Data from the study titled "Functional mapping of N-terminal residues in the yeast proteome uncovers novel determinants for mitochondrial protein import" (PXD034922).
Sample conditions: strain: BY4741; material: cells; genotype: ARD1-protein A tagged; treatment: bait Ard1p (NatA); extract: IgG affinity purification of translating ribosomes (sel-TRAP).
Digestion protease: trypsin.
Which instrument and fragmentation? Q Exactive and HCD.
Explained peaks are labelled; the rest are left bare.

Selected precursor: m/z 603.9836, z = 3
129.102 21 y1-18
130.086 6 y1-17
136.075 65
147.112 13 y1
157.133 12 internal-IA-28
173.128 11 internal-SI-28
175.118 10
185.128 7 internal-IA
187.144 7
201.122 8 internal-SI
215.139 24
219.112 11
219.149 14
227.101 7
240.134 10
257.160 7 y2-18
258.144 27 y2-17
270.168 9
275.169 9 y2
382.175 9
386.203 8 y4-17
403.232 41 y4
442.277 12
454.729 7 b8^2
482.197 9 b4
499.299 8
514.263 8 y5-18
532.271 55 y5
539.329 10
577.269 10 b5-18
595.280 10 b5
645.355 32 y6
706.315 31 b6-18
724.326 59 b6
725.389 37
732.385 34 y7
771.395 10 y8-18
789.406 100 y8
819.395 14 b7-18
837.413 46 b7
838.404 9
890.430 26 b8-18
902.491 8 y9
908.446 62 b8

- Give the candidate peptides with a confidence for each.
  ETNHLEIALGSIEGAQK, probability 99%

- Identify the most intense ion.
  The peak at m/z 789.406 is y8: the last 8 residues (GSIEGAQK), charge 1+.

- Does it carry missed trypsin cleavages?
  Zero.